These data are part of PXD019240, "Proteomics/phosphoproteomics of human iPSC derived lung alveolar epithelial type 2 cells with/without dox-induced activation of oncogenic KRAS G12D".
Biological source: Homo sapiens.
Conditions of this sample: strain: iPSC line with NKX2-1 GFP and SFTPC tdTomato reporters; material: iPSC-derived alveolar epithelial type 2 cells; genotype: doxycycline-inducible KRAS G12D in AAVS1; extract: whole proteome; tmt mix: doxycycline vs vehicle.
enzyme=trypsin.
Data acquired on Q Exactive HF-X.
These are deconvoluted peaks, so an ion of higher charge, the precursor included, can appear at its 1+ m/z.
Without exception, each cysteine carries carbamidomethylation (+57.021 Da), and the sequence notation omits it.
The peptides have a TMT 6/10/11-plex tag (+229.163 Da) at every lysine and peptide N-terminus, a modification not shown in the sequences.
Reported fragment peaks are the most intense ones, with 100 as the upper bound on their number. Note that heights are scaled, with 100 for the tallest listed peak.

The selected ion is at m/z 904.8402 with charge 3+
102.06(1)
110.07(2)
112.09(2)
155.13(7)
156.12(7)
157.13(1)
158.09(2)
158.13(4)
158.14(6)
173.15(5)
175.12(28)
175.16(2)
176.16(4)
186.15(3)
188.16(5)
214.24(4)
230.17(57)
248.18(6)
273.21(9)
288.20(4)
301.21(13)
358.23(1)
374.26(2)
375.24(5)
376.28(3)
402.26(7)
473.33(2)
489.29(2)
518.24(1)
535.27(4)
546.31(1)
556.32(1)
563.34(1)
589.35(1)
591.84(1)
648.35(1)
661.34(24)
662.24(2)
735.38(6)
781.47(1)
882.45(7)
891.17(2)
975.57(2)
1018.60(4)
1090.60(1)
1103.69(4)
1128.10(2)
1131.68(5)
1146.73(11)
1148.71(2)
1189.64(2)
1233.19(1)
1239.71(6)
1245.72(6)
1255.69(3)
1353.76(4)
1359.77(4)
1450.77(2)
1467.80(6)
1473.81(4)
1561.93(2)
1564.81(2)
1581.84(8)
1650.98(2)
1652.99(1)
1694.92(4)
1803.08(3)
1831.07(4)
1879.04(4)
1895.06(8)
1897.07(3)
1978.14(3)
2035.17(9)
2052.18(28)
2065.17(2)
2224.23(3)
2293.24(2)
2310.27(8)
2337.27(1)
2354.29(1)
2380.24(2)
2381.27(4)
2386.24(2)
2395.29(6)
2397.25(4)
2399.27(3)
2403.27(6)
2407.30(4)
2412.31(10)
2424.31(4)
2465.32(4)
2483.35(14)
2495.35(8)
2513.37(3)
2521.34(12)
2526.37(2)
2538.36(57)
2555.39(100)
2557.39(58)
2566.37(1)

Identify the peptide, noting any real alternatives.
ATSGDKLNNNKFSLCSIR, secure

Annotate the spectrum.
{"imm. R-NH3": 112.09, "y1-NH3": 158.09, "y1": 175.12, "whole tag": 230.17, "a1": 273.21, "y2": 288.20, "b1": 301.21, "a2": 374.26, "y3": 375.24, "b2": 402.26, "b3": 489.29, "y4-NH3": 518.24, "y4": 535.27, "b4": 546.31, "y5": 648.35, "b5": 661.34, "y6": 735.38, "y7": 882.45, "b6": 1018.60, "a7": 1103.69, "b7": 1131.68, "y8": 1239.71, "b8": 1245.72, "y9": 1353.76, "b9": 1359.77, "y10-NH3": 1450.77, "y10": 1467.80, "b10": 1473.81, "y11-NH3": 1564.81, "y11": 1581.84, "y12": 1694.92, "a11": 1803.08, "b11": 1831.07, "b12": 1978.14, "y13-NH3": 2035.17, "y13": 2052.18, "b13": 2065.17, "y15": 2224.23, "y16-H2O": 2293.24, "y17-NH3": 2395.29, "b16-H2O": 2407.30, "y17": 2412.31}

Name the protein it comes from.
Disintegrin and metalloproteinase domain-containing protein 10 (ADAM10, O14672), residues 421 to 438.

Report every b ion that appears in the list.
b1, b2, b3, b4, b5, b6, b7, b8, b9, b10, b11, b12 and b13.

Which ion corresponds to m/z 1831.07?
It is b11 at m/z 1831.07: the first 11 residues (ATSGDKLNNNK), charge 1+.

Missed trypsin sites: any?
The count is 2, after K6 and K11.